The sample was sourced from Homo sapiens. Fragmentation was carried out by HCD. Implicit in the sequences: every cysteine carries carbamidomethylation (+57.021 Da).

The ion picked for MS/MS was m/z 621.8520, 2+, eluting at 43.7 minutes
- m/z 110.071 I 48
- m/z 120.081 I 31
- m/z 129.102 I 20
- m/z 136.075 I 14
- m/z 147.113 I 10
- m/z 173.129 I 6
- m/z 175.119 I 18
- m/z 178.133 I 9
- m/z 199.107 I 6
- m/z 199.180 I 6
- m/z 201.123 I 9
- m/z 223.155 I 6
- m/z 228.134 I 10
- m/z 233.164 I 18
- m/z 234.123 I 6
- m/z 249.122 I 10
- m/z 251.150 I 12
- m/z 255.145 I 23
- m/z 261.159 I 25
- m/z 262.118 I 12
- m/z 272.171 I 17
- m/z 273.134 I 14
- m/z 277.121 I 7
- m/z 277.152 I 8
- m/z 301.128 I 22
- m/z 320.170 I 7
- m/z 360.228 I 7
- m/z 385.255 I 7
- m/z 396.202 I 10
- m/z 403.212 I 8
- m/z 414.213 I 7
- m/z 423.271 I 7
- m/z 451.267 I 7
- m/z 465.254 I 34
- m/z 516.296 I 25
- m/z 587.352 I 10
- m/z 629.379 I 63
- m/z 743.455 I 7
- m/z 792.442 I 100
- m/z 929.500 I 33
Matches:
1) LSIHYLMLPR | very high
Theoretical neutral mass: 1241.6954 Da
Error: -4.8 ppm
Matched intensity: 68%
Protein match: Isoleucine--tRNA ligase, cytoplasmic (IARS1, P41252)
Fragment assignments:
175.119,y1+
272.171,y2+
385.255,y3+
516.296,y4+
629.379,y5+
792.442,y6+
929.500,y7+
465.254,y7++
201.123,b2+
451.267,b4+
255.145,y2-NH3+
173.129,a2+
423.271,a4+
223.155,internal-IH-CO
251.150,internal-IH
273.134,internal-HY-CO
301.128,internal-HY
414.213,internal-IHY
110.071,imm. H
136.075,imm. Y